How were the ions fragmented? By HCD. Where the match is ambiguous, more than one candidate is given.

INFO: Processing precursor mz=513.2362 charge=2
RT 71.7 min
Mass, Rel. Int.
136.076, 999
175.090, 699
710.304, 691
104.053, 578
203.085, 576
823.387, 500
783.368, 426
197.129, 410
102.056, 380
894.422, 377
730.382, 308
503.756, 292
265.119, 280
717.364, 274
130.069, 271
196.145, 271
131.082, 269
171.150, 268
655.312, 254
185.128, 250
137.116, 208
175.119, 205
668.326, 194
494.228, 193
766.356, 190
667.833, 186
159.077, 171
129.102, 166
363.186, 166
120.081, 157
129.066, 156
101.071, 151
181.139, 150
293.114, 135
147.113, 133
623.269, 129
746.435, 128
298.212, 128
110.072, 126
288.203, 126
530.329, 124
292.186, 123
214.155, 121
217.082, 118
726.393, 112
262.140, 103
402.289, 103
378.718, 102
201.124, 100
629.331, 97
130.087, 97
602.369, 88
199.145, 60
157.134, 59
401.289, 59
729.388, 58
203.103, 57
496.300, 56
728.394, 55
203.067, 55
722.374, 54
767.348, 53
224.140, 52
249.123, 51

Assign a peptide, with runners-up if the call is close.
MAISEMTDK
Confidence: 99%
Other possibilities: none found

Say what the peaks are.
immonium E at 102.056, immonium M at 104.053, y1-H2O at 129.102, y1-NH3 at 130.087, y1 at 147.113, a2 at 175.090, b2 at 203.085, y2 at 262.140, y3 at 363.186, y4 at 494.228, y5 at 623.269, y6 at 710.304, y7 at 823.387, y8 at 894.422